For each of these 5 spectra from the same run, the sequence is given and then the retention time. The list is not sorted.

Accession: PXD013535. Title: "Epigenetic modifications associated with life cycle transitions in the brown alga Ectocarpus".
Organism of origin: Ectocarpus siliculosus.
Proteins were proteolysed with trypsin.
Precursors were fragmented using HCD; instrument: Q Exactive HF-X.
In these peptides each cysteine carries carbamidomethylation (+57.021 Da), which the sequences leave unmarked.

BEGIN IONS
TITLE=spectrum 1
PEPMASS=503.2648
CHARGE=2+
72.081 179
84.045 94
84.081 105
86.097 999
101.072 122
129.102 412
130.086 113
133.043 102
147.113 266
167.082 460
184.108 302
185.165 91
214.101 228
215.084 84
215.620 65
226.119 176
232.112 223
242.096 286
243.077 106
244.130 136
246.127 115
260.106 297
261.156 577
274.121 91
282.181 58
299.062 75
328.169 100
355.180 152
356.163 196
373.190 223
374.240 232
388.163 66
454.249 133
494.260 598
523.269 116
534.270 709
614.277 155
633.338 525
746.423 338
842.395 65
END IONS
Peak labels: y1 +K 147.11 | y2 +N 261.16 | y3 +I 374.24 | y4 +C 534.27 | y5 +V 633.34 | y6 +I 746.42 | b2 +QM 260.11 | b3 +I 373.19 | y1-H2O 129.10 | y1-NH3 130.09 | y2-NH3 244.13 | b2-H2O 242.10 | b2-NH3 243.08 | b3-H2O 355.18 | b3-NH3 356.16 | b4-H2O 454.25 | b5-H2O 614.28 | b7-NH3 842.40 | a1 101.07 | a2 232.11 | prec-H2O++ 494.26 | internal CI-CO 246.13 | internal CI 274.12 | internal CIN 388.16 | immonium V 72.08 | immonium Q-NH3 84.05 | immonium K-NH3 84.08 | immonium L/I 86.10 | immonium C(cam) 133.04
Match: QMIVCINK [firm]
Eluted at 42.9 min

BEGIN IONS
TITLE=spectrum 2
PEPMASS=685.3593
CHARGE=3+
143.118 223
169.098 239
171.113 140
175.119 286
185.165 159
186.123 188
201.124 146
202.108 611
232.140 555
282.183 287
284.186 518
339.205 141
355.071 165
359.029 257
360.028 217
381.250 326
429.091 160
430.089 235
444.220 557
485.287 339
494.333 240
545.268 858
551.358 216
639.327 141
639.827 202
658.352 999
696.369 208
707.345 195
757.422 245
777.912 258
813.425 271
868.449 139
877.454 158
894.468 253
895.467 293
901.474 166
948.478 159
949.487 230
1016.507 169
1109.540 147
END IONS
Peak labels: y1 +R 175.12 | y2 +G 232.14 | y4 +PD 444.22 | y5 +T 545.27 | y6 +I 658.35 | y7 +V 757.42 | y9 +GS 901.47 | y10 +D 1016.51 | b2 +GI 171.11 | b4 +PA 339.21 | b6 +LV 551.36 | a2 143.12 | internal PA 169.10 | internal IPA 282.18 | internal PALV 381.25 | internal PALVI 494.33
Match: GIPALVIMDQDGSVITPDGR [firm]
Eluted at 86.9 min

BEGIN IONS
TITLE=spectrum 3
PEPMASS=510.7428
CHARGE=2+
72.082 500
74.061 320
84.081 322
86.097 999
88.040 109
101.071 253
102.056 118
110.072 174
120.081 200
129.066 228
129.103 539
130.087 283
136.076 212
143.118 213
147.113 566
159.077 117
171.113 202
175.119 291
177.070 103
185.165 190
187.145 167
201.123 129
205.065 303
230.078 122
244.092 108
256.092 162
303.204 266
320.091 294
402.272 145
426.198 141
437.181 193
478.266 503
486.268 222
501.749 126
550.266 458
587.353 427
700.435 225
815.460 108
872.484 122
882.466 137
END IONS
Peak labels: y1 +R 175.12 | y3 +M[Oxidation]D 437.18 | y4 +I 550.27 | b2 +GA 129.07 | b3 +D 244.09 | y4-CH4SO 486.27 | a2 101.07 | immonium L/I 86.10 | immonium D 88.04
Match: GADNIIM[Oxidation]DR [firm]
Apparently also in the isolation window: M[Oxidation]GDLGQVGVK/2 at m/z 510.26, with y1 147.11 | b2 205.07 | y3 303.20 | b3 320.09 | y4 402.27 | y6 587.35 | y7 700.44 | y8 815.46 | y9 872.48
Eluted at 33.5 min

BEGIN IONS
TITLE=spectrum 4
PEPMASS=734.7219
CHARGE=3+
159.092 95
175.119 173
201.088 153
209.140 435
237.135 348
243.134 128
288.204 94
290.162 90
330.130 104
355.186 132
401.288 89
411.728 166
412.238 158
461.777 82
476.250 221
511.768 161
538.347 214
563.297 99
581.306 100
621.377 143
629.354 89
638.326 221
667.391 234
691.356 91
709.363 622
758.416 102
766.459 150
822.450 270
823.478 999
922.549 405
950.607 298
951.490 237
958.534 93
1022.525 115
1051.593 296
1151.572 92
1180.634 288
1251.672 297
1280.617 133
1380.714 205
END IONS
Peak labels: y1 +R 175.12 | y2 +L 288.20 | y3 +L 401.29 | y4 +H 538.35 | y5 +E 667.39 | y6 +V 766.46 | y7 +G 823.48 | y8 +V 922.55 | y8++ 461.78 | y9 +E 1051.59 | y10 +E 1180.63 | y11 +A 1251.67 | y12 +E 1380.71 | b2 +HV 237.14 | b6 581.31 | b7 +G 638.33 | b8 +A 709.36 | b8++ 355.19 | b9 +L 822.45 | b9++ 411.73 | b10 +E 951.49 | b10++ 476.25 | b11 +A 1022.53 | b11++ 511.77 | b12 +E 1151.57 | b13 +E 1280.62 | b3-H2O 290.16 | b6-H2O 563.30 | b8-H2O 691.36 | a2 209.14 | internal EA 201.09 | internal LE 243.13 | internal EAE 330.13
Match: HVASSVGALEAEEVGVEHLLR [firm]
Eluted at 66.7 min

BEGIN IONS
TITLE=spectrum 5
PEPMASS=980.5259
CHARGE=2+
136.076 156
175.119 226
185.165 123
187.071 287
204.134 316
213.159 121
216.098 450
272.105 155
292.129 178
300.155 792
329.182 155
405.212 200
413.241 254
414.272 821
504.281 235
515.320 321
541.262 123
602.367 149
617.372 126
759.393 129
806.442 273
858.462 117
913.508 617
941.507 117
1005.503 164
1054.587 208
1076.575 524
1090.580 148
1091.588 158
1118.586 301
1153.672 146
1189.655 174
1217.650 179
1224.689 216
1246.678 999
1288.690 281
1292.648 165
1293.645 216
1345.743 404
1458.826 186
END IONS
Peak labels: y1 +R 175.12 | y6 759.39 | y7 +V 858.46 | y8 +M[Oxidation] 1005.50 | y9 +I 1118.59 | y10 +V 1217.65 | y11 +A 1288.69 | b2 +TN 216.10 | b3 +I 329.18 | y8-CH4SO 941.51 | y9-CH4SO 1054.59 | y11-CH4SO 1224.69 | b5-H2O 541.26
Match: TNITEIAVIM[Oxidation]VNDLIER [firm]
Apparently also in the isolation window: GEIIVDGESLFSLNTASDGGGIYQTPIGK/3 at m/z 980.16, with b2 187.07 | y2 204.13 | b3 300.16 | b4 413.24 | y4 414.27 | y5 515.32 | y7 806.44 | y11 1090.58 | y13 1292.65
Eluted at 94.8 min